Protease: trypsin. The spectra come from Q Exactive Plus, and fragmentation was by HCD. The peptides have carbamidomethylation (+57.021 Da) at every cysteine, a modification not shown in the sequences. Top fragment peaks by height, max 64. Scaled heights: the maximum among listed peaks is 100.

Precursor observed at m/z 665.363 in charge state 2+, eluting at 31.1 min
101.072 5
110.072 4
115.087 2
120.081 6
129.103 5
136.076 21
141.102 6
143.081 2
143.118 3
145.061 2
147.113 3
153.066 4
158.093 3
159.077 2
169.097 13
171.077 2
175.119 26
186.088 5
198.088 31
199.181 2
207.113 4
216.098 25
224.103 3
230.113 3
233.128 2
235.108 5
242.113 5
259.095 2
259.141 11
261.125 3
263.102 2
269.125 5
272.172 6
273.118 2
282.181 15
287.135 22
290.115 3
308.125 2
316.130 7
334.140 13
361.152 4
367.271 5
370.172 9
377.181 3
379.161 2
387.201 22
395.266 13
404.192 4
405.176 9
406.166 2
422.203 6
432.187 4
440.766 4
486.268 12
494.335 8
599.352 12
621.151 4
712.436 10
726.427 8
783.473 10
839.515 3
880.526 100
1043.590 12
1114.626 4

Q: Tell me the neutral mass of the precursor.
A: First m/z − 1.00728, then × 2: 1328.711 Da.

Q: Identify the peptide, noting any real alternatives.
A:
  GSAAYPALLVPDR [confident, 99%]

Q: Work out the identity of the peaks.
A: 175.119 is y1, 387.201 is y3, 486.268 is y4, 599.352 is y5, 712.436 is y6, 783.473 is y7, 880.526 is y8, 440.766 is y8²⁺, 1043.590 is y9, 1114.626 is y10, 145.061 is b2, 216.098 is b3, 287.135 is b4, 158.093 is y1-NH3, 273.118 is y2-NH3, 370.172 is y3-NH3, 198.088 is b3-H2O, 269.125 is b4-H2O, 432.187 is b5-H2O, 259.141 is a4, 115.087 is int. AA-CO, 141.102 is int. PA-CO, 143.081 is int. AA, 159.077 is int. SA, 169.097 is int. PA, 207.113 is int. AY-CO, 230.113 is int. SAA, 233.128 is int. YP-CO, 235.108 is int. AY, 261.125 is int. YP, 282.181 is int. PAL, 395.266 is int. PALL, 494.335 is int. PALLV, 136.076 is Imm-Y

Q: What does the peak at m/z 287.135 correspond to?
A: Ion b4 is the peak at m/z 287.135: the first 4 residues (GSAA), charge 1+.

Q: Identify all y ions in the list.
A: y1, y3, y4, y5, y6, y7, y8, y9 and y10.

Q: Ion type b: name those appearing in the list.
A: b2, b3 and b4.